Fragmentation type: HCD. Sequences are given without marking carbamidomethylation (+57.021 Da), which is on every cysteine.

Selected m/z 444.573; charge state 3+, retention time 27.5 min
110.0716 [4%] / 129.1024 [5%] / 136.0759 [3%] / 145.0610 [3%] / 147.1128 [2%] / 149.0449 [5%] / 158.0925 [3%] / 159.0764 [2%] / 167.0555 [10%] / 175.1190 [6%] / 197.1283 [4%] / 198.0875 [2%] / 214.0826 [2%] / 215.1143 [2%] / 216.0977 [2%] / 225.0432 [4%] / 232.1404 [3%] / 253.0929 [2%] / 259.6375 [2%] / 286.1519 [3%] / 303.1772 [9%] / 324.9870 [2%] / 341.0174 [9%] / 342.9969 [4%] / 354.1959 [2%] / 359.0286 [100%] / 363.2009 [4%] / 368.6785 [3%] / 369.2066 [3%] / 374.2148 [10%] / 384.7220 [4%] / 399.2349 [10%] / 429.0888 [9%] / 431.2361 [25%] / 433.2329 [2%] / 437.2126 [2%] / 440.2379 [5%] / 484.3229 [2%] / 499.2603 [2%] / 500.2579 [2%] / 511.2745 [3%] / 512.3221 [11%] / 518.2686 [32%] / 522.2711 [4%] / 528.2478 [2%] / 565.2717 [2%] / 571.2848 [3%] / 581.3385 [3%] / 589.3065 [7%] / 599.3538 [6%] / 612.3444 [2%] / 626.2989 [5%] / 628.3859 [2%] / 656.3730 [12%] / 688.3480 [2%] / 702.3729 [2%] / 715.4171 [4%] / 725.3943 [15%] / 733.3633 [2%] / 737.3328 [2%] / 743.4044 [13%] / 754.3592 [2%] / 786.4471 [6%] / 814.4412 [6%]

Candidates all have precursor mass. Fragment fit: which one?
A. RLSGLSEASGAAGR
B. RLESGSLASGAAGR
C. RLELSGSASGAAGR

C fits best. Match counts for b and y ions: 10 for A, 11 for B and 15 for C.

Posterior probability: 99%
Labelled peaks:
mz,ion
518.2686,y6+
431.2361,y5+
725.3943,b7-H2O+
743.4044,b7+
656.3730,b6+
512.3221,b4+
374.2148,y4+
399.2349,b3+
303.1772,y3+
589.3065,y7+
814.4412,b8+
175.1190,y1+
599.3538,b5+
786.4471,a8+
363.2009,b7-H2O++
286.1519,y3-NH3+
232.1404,y2+
145.0610,internal SG
581.3385,b5-H2O+
158.0925,y1-NH3+
500.2579,y6-H2O+
216.0977,internal GSA
215.1143,y2-NH3+
484.3229,a4+
733.3633,y9+
198.0875,internal GSA-H2O
259.6375,y6++
159.0764,internal SA